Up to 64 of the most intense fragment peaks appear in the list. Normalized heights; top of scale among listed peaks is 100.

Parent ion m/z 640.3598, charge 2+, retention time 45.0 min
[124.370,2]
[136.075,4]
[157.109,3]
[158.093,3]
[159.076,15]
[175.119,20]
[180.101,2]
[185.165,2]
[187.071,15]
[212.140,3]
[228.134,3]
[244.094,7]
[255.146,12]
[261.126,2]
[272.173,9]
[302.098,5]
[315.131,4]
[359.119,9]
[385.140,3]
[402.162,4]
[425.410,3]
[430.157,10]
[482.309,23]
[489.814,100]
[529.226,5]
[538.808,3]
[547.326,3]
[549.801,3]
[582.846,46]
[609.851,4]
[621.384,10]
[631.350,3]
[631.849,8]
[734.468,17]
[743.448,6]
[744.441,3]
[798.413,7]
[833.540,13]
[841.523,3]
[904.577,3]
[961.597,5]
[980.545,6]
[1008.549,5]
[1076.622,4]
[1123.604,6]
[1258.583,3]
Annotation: 175.119 = y1, 272.173 = y2, 482.309 = y4, 489.814 = y9 2+, 547.326 = y10 2+, 582.846 = y11 2+, 187.071 = b2, 302.098 = b3, 359.119 = b4, 430.157 = b5, 529.226 = b6, 798.413 = b8, 1008.549 = b10, 157.109 = y1-H2O, 158.093 = y1-NH3, 255.146 = y2-NH3, 621.384 = y5-NH3, 734.468 = y6-NH3, 833.540 = y7-NH3, 904.577 = y8-NH3, 961.597 = y9-NH3, 1076.622 = y10-NH3, 159.076 = a2, 402.162 = a5, 631.350 = parent-H2O 2+, 631.849 = parent-NH3 2+, 228.134 = internal GAV, 244.094 = internal ADG, 315.131 = internal ADGA
Peptide: DADGAVIRPLPR
Est. probability: 0.99
Modified residues: none
Molecular formula: C55H94N18O17
Error: +0.5 ppm
Matched intensity: 86%
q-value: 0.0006
Protein match: RME8 protein (PTSG_11261, F2USW5)
Location: 1044-1055
Stretches of unproven order: I7-R8, P9-L10

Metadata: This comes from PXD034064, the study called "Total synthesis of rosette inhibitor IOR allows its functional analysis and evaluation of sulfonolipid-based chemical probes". The enzyme used for digestion was trypsin.